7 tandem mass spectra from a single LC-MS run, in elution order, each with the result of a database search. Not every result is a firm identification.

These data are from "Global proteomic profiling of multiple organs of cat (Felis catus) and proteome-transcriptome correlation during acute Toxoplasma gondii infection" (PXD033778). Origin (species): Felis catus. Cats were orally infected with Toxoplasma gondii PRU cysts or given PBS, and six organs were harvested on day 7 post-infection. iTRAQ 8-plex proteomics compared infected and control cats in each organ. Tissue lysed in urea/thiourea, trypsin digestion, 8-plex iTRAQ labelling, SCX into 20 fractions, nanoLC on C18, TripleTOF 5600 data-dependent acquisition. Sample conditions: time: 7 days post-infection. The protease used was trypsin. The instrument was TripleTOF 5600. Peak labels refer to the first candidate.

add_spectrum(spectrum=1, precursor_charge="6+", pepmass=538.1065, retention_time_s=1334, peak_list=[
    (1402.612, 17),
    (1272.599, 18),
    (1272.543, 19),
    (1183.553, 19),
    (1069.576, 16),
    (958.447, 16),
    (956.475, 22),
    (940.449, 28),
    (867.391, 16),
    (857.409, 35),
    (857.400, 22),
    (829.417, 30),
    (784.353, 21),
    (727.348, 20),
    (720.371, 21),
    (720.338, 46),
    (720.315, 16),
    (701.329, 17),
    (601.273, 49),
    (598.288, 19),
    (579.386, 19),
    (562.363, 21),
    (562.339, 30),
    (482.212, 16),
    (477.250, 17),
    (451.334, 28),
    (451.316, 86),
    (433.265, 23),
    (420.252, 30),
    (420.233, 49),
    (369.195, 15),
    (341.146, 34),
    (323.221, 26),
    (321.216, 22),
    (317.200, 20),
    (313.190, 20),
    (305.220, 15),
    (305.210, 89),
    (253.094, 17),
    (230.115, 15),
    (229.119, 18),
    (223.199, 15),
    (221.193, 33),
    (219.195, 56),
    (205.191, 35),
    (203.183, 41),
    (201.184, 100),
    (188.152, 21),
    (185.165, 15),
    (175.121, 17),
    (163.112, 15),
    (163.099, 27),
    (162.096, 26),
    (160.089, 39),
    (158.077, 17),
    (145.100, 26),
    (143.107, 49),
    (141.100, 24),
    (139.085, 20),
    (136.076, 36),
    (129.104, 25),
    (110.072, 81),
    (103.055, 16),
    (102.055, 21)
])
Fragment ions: 102.055 -> Imm-E; 110.072 -> Imm-H; 341.146 -> internal PAGD; 420.233 -> b1; 451.316 -> y1; 579.386 -> y2; 601.273 -> b8^2; 720.338 -> b4; 829.417 -> a5; 857.409 -> b5; 940.449 -> b6-18; 958.447 -> b6; 1069.576 -> y17^2; 1272.599 -> b9
Putative peptide: [+304.2054]-DGQDHTQDAELVETRPAGDGTFQK[+304.2054]
Match probability: 90%
Lower-ranked matches: none in contention
Elemental formula: C122[13C]14H215N39[15N]2O49; Calculated mass: 3222.6003 Da; Intensity explained: 29%; Order taken from the database: G2-D4, E10-F22

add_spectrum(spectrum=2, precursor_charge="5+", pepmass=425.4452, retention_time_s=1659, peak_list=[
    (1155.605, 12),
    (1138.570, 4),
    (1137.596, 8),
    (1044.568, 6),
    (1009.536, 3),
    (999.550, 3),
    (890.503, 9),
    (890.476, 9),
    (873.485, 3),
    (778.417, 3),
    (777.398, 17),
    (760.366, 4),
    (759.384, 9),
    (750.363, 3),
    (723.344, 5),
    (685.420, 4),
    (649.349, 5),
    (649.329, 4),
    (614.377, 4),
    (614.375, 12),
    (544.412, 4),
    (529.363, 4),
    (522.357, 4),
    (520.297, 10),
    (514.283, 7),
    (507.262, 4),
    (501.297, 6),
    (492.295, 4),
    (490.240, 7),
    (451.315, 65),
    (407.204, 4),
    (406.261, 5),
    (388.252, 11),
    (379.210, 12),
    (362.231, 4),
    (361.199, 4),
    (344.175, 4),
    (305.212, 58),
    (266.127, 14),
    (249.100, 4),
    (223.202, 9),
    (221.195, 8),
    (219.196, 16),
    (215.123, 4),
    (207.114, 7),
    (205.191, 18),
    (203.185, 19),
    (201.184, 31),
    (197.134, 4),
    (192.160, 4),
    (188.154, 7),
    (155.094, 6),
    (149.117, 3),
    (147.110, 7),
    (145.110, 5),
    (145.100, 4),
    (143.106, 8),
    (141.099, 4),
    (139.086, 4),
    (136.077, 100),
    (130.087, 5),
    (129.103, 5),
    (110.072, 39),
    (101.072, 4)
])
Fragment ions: 101.072 -> Imm-Q; 110.072 -> Imm-H; 136.077 -> Imm-Y; 266.127 -> internal HQ; 305.212 -> cleaved tag; 379.210 -> internal QIH; 406.261 -> b1; 451.315 -> y1; 492.295 -> y10^3; 514.283 -> b6^2; 520.297 -> b2; 614.377 -> y2; 649.349 -> b3; 685.420 -> y3; 759.384 -> b4-18; 760.366 -> b4-17; 777.398 -> b4; 890.476 -> b5; 1009.536 -> b6-18; 1137.596 -> b7-18; 1138.570 -> b7-17; 1155.605 -> b7
Putative peptide: [+304.2054]-TNEQIHQLVAAYK[+304.2054]
Match probability: 99%
Lower-ranked matches: none in contention
Elemental formula: C81[13C]14H155N25[15N]2O27; Calculated mass: 2122.1996 Da; Intensity explained: 58%; Order taken from the database: L8-A10

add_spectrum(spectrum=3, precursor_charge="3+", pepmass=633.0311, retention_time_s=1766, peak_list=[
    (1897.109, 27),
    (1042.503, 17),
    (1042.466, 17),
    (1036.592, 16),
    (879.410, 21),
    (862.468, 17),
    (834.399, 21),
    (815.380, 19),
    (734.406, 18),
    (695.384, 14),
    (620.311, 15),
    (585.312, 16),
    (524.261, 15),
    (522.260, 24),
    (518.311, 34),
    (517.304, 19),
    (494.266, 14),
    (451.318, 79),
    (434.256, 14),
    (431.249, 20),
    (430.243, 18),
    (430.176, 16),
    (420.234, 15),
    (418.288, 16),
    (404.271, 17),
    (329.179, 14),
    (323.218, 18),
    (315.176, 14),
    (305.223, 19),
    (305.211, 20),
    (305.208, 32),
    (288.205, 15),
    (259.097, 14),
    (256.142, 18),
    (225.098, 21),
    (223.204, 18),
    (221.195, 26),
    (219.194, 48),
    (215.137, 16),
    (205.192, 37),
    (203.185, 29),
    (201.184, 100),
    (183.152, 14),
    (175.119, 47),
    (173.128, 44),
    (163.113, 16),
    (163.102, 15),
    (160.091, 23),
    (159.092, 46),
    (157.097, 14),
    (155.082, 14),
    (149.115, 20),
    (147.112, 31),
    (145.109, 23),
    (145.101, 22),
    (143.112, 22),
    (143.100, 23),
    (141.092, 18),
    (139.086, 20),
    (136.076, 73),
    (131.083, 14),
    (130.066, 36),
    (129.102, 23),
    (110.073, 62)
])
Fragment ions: 305.211 -> cleaved tag; 451.318 -> y1; 518.311 -> y6^2; 695.384 -> y3; 862.468 -> b5
Putative peptide: [+304.2054]-TILDDLRAEDK[+304.2054]
Match probability: 90%
Lower-ranked matches: none in contention
Elemental formula: C68[13C]14H141N21[15N]2O27; Calculated mass: 1896.0778 Da; Intensity explained: 10%; Order taken from the database: T1-D5, L6-A8, E9-D10

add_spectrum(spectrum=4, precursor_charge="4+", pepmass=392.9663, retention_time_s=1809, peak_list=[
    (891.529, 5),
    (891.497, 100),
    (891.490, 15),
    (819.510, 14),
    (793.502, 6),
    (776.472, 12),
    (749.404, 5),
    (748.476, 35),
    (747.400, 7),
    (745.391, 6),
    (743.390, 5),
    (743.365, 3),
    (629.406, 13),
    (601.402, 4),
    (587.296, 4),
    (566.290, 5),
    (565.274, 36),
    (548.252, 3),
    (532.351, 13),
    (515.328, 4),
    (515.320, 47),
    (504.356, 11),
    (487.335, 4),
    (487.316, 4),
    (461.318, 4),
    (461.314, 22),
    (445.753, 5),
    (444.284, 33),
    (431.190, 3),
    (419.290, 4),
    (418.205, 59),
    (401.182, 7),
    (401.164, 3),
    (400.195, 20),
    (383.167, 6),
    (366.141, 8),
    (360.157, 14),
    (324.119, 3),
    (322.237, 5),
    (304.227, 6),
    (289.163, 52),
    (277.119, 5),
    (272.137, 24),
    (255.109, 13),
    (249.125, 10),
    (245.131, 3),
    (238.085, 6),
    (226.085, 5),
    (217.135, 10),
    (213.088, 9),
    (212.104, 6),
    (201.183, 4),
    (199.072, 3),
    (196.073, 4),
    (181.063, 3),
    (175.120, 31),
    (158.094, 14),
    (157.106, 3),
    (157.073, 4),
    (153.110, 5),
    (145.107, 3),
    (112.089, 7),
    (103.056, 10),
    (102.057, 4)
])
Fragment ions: 158.094 -> y1-17; 175.120 -> y1; 217.135 -> internal PF-28; 245.131 -> internal PF; 249.125 -> internal FE-28; 272.137 -> y2-17; 277.119 -> internal FE; 289.163 -> y2; 360.157 -> internal PFD; 400.195 -> y3-18; 401.182 -> y3-17; 418.205 -> y3; 431.190 -> internal APFD; 461.314 -> b1; 504.356 -> a2; 515.328 -> b2-17; 532.351 -> b2; 548.252 -> y4-17; 565.274 -> y4; 601.402 -> a3; 629.406 -> b3; 748.476 -> a4; 776.472 -> b4; 891.497 -> b5
Putative peptide: [+304.2054]-RAPFDLFENR
Match probability: 99%
Lower-ranked matches: none in contention
Elemental formula: C64[13C]7H109N20[15N]O19; Calculated mass: 1567.8414 Da; Intensity explained: 63%; Order taken from the database: none

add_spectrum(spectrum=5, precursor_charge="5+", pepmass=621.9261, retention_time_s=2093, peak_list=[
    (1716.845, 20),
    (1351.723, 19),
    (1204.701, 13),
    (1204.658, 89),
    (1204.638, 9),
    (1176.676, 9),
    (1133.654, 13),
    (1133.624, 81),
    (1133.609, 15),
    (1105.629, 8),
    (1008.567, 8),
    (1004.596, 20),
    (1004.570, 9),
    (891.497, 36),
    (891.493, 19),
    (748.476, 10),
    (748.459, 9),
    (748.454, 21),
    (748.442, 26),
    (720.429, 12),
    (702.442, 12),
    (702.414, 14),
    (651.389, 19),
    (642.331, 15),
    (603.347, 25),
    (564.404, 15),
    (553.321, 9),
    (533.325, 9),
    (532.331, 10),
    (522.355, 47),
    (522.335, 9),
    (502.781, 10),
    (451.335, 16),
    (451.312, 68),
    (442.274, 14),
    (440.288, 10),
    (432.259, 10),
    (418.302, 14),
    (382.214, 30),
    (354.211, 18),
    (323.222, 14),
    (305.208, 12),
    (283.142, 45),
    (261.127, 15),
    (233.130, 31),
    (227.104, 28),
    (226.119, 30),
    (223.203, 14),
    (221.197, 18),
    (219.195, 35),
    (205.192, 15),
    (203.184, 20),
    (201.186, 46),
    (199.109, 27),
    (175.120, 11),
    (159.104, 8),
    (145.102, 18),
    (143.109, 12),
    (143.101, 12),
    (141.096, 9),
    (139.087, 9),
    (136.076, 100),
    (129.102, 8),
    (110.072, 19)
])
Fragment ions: 136.076 -> Imm-Y; 451.312 -> y1; 522.355 -> y2; 651.389 -> y3; 748.454 -> y4; 891.497 -> b5; 1004.570 -> b6; 1008.567 -> y6; 1105.629 -> a7; 1133.624 -> b7; 1204.658 -> b8; 1351.723 -> b9; 1716.845 -> b12
Putative peptide: [+304.2054]-RGPFELEAFYSDPQGVPYPEAK[+304.2054]
Match probability: 99%
Lower-ranked matches: none in contention
Elemental formula: C130[13C]14H213N33[15N]2O41; Calculated mass: 3104.6069 Da; Intensity explained: 38%; Order taken from the database: R1-E5, Y10-D12, P13-V16, P17-Y18

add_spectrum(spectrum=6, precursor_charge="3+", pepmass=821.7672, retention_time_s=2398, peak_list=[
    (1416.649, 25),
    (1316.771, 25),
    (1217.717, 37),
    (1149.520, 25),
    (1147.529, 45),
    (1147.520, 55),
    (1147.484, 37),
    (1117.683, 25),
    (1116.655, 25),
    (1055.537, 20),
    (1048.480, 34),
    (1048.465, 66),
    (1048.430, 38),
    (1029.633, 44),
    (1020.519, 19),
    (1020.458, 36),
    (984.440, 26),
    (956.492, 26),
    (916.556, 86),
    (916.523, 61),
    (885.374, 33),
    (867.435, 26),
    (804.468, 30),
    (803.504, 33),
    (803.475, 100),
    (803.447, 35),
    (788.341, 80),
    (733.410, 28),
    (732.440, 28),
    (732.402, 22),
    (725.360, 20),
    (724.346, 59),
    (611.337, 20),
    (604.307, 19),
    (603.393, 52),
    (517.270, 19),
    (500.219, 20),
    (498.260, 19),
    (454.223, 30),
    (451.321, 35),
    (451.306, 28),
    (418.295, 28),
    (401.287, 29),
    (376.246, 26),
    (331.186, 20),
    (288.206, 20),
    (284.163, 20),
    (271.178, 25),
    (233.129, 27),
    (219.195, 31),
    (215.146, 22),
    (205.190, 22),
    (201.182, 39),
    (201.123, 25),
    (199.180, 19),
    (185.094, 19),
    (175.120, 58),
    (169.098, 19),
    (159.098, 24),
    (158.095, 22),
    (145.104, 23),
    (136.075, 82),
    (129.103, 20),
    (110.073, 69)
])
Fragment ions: 158.095 -> y1-17; 175.120 -> y1; 803.475 -> b4; 916.556 -> b5; 1029.633 -> b6; 1116.655 -> b7; 1316.771 -> b9; 1416.649 -> y12-18
Putative peptide: [+304.2054]-RQVDLLSAEQM[+15.9949]RQNAEVR
Match probability: 65%
Lower-ranked matches: none of these (confidence 35%)

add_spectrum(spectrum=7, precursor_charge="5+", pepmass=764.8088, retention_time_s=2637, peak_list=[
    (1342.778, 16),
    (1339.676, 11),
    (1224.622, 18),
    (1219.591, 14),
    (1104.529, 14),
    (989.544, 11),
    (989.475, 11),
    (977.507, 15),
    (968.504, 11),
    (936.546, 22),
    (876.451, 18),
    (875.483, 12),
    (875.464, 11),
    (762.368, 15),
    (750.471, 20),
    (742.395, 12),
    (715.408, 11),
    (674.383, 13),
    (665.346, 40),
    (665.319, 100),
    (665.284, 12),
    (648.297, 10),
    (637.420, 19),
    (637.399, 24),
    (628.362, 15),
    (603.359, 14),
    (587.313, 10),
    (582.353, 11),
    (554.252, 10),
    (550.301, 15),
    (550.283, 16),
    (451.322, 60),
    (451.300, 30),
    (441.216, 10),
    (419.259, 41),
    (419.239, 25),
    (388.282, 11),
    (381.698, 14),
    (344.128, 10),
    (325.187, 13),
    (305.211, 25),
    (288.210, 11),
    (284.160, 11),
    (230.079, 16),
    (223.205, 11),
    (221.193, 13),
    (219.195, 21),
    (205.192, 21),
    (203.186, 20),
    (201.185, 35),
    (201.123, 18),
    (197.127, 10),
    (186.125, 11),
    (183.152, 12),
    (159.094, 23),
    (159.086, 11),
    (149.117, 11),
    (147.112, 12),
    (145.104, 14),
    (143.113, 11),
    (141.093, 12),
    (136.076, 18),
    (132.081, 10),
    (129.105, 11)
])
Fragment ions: 159.094 -> Imm-W; 305.211 -> cleaved tag; 325.187 -> internal PLN; 344.128 -> internal MDP; 419.259 -> b1; 451.322 -> y1; 550.301 -> b2; 637.399 -> y2; 648.297 -> b3-17; 665.319 -> b3; 750.471 -> y3; 762.368 -> b4; 875.464 -> b5; 936.546 -> y5; 1104.529 -> b7
Putative peptide: [+304.2054]-NMDPLNDNVTSLLNASSDK[+304.2054]FVADLWK[+304.2054]
Match probability: 90%
Lower-ranked matches: none in contention
Elemental formula: C148[13C]21H271N42[15N]3O52S; Calculated mass: 3819.0281 Da; Intensity explained: 36%; Order taken from the database: N6-D7, N8-V21, A22-D23